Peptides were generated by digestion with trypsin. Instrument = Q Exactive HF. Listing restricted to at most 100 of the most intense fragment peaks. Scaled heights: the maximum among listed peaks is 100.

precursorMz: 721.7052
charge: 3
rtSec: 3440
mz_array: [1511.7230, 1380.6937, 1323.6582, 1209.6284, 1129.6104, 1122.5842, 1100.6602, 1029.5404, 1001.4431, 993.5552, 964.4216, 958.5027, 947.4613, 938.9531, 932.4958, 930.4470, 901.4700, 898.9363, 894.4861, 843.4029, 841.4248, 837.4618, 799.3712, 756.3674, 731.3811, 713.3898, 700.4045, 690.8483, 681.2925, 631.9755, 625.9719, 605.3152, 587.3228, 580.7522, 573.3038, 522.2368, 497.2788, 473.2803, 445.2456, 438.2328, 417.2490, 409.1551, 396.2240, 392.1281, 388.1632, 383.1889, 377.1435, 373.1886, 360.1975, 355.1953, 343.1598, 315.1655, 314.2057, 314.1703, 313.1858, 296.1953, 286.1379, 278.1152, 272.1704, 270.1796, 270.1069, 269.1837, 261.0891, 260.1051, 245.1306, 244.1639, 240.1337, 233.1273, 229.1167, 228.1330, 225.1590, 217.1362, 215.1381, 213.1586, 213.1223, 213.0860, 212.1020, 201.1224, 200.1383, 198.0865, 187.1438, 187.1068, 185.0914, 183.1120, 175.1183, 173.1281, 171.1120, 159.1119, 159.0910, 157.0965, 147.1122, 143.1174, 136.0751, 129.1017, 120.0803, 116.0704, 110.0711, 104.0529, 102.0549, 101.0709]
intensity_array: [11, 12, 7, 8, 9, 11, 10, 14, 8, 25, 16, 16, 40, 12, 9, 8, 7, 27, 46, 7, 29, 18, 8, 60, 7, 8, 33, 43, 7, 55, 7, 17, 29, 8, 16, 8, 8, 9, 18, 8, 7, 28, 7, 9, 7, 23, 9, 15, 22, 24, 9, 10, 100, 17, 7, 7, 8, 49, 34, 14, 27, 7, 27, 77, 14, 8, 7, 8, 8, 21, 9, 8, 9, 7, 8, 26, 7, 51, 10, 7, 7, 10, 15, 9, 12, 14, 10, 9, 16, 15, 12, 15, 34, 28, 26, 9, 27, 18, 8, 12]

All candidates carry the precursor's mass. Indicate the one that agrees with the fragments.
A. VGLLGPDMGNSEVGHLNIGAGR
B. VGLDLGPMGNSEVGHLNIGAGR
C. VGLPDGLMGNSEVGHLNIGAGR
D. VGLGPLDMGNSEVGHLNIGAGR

It is C, VGLPDGLMGNSEVGHLNIGAGR. Compare the matched b and y ions: 20 for A, 20 for B, 22 for C and 20 for D.

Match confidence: almost certain
Identified fragments: 175.1183 -> y1 | 360.1975 -> y4 | 473.2803 -> y5 | 587.3228 -> y6 | 700.4045 -> y7 | 837.4618 -> y8 | 894.4861 -> y9 | 993.5552 -> y10 | 497.2788 -> y10++ | 1122.5842 -> y11 | 1209.6284 -> y12 | 605.3152 -> y12++ | 1323.6582 -> y13 | 1380.6937 -> y14 | 690.8483 -> y14++ | 1511.7230 -> y15 | 756.3674 -> y15++ | 841.4248 -> y17++ | 898.9363 -> y18++ | 947.4613 -> y19++ | 631.9755 -> y19+++ | 157.0965 -> b2 | 270.1796 -> b3 | 938.9531 -> y19-NH3++ | 129.1017 -> a2 | 270.1069 -> int(PDG) | 286.1379 -> int(DGL) | 383.1889 -> int(GLPD) | 102.0549 -> immonium E | 104.0529 -> immonium M | 110.0711 -> immonium H